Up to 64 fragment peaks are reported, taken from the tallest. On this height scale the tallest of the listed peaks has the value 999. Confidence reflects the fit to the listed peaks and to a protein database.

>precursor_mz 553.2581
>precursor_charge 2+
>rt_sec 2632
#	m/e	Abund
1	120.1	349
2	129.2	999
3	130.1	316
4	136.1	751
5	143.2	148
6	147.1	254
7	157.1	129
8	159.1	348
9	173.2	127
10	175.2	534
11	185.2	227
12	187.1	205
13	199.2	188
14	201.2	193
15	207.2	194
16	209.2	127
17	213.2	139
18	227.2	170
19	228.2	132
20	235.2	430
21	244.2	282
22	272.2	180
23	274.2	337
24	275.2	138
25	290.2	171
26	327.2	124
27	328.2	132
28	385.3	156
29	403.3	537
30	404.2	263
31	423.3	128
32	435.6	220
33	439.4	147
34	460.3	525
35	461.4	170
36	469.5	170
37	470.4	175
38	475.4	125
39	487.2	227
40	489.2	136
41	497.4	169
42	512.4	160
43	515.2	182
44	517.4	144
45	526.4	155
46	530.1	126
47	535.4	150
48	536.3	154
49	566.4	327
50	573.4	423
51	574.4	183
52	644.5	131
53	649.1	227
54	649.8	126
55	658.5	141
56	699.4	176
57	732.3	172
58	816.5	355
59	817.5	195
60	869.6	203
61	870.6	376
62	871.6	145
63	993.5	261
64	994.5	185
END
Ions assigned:
157.1: y1-H2O
159.1: Imm-W
175.2: y1
272.2: b2-H2O or y2-H2O
290.2: b2 or y2
385.3: y3-H2O
403.3: y3
460.3: y4
461.4: y4 iso1
515.2: b4-H2O
573.4: y5
574.4: y5 iso1
816.5: y7
817.5: y7 iso1
Best hit: EC(+57.02)GWLGIDR, probability 0.99
Calculated mass: 1104.5022 Da
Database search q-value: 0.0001
Precursor neutral mass: 1104.502 Da
Residues the ladder does not order: E1-C2, G3-W4, I7-D8

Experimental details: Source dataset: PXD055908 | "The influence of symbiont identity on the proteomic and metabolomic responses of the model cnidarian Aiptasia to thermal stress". Species: Exaiptasia diaphana. Recorded for this sample: material: host tissue fraction (symbionts removed). Proteolytic enzyme: trypsin. Recorded with HCD fragmentation (instrument: Orbitrap Fusion Lumos). Fragment masses are of low resolution, good to about 0.5 m/z.